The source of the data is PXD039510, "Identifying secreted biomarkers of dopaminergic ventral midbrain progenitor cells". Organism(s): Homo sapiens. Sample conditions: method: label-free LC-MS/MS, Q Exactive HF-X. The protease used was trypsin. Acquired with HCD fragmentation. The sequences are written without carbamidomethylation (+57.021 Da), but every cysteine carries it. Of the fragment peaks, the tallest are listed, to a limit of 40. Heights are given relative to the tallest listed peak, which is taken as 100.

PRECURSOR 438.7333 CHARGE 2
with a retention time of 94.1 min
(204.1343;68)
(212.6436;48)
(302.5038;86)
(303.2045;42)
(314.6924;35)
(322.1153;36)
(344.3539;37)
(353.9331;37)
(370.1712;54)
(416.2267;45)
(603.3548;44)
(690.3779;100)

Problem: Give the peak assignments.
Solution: y2+ at 204.1343, y3+ at 303.2045, y6+ at 603.3548, y7+ at 690.3779

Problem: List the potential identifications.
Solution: WSVNSVGK [confident]

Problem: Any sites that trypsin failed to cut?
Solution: Count: 0.

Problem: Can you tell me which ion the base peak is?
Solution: m/z 690.3779 is identified as y7+, representing the last 7 residues (SVNSVGK), charge 1+.

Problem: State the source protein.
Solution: Serotransferrin (TF, P02787), residues 377 to 384.